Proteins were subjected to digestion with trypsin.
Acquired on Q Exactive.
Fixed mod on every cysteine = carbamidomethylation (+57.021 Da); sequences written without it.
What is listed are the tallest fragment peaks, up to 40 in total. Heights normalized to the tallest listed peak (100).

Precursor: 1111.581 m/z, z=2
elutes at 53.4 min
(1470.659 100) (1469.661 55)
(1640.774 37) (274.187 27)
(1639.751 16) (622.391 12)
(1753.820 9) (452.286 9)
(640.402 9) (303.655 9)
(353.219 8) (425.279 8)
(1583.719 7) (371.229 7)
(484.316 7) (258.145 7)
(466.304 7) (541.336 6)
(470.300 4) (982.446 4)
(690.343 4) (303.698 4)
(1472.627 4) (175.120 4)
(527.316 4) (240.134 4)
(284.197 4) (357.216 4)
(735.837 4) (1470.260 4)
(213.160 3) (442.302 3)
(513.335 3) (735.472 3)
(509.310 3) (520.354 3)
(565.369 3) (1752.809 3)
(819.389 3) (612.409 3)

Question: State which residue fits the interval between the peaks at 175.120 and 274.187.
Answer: The difference is 99.067, which corresponds to valine (V), residue mass 99.068.

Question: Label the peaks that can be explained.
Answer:
175.12 y1
213.16 b2
240.13 internal LGS-H2O
258.15 internal LGS
274.19 y2
284.20 internal LLG
357.22 b4
371.23 internal LGSL
442.30 a5
452.29 b5-H2O
470.30 b5
565.37 b6-H2O
612.41 a7
622.39 b7-H2O
640.40 b7
690.34 y6
735.47 b8-H2O
819.39 y7
982.45 y8
1469.66 y12
1639.75 y14

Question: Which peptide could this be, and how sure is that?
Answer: VLGSLLGLPNFEYETADEVR
Probability: 0.90
Other candidates: n/a